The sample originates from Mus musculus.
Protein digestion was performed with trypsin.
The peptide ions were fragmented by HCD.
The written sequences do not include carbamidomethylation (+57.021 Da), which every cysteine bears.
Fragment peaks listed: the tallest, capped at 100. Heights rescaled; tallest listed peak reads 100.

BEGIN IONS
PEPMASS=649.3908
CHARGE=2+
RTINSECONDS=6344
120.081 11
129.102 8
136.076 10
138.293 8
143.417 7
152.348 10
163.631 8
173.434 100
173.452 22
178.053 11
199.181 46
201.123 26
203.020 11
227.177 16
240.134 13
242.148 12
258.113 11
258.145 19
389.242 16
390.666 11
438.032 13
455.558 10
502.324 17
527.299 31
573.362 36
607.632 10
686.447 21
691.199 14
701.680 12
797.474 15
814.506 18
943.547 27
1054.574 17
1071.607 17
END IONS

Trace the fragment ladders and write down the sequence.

In neutral form, the 2+ precursor at m/z 649.3908 has a mass of 1296.767 Da.

y-ion ladder, read starting at the C-terminus, from H2O plus a proton (19.018):
y(n) 389.242: +370.224 = an open gap
y(n) 502.324: +113.082 = L/I
y(n) 573.362: +71.038 = A
y(n) 686.447: +113.085 = L/I
y(n) 814.506: +128.059 = Q
y(n) 943.547: +129.041 = E
y(n) 1071.607: +128.060 = Q
Delta (MH+ - last y): 226.17 = a mass that would fit L/I + L/I

Sequence with mass gaps: <gap 226.17>QEQLAL<gap 370.224>. L is written for L/I.

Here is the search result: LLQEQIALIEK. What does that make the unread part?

- LL: calculated 226.168, observed 226.17
- IEK: calculated 370.222, observed 370.224
The whole peptide comes to 1296.765 Da, against 1296.767 measured.

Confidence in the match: 99%
Marked peaks:
- 199.18: a2
- 573.36: y5
- 527.30: y9-H2O++
- 943.55: y8
- 686.45: y6
- 258.15: y2-H2O
- 814.51: y7
- 1054.57: y9-NH3
- 502.32: y4
- 1071.61: y9
- 389.24: y3
- 227.18: b2
- 797.47: y7-NH3
- 129.10: y1-H2O